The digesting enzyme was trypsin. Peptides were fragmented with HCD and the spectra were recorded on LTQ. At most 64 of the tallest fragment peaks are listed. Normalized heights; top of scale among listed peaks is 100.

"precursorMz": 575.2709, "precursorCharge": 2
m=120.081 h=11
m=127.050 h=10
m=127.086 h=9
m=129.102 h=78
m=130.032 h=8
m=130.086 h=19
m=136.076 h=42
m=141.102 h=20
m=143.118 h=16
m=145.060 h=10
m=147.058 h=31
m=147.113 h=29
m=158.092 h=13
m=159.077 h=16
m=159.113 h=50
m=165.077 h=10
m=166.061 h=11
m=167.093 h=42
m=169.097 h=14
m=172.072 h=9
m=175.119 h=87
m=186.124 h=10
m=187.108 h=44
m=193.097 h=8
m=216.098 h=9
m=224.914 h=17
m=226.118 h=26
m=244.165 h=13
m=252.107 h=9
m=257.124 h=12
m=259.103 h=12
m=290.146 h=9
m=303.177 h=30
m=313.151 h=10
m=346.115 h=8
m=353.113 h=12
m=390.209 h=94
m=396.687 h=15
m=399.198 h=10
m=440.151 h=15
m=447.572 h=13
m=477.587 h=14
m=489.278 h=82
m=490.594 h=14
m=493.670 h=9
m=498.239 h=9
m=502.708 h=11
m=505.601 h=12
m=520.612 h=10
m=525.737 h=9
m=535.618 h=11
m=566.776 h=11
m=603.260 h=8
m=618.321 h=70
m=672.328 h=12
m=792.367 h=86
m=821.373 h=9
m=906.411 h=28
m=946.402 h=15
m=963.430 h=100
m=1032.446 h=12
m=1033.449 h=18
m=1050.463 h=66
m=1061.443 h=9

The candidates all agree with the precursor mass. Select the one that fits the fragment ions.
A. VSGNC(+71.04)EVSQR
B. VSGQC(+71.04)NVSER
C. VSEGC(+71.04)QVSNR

Answer A: VSGNC(+71.04)EVSQR. The counts of b and y ions that match are 12 for A, 6 for B and 5 for C.

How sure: 90%
Assigned peaks: 175.119 -> y1 | 303.177 -> y2 | 390.209 -> y3 | 489.278 -> y4 | 618.321 -> y5 | 792.367 -> y6 | 396.687 -> y6++ | 906.411 -> y7 | 963.430 -> y8 | 1050.463 -> y9 | 525.737 -> y9++ | 187.108 -> b2 | 158.092 -> y1-NH3 | 946.402 -> y8-NH3 | 1032.446 -> y9-H2O | 169.097 -> b2-H2O | 226.118 -> b3-H2O | 159.113 -> a2 | 127.050 -> internal SG-H2O | 145.060 -> internal SG | 172.072 -> internal GN | 216.098 -> internal SQ | 259.103 -> internal SGN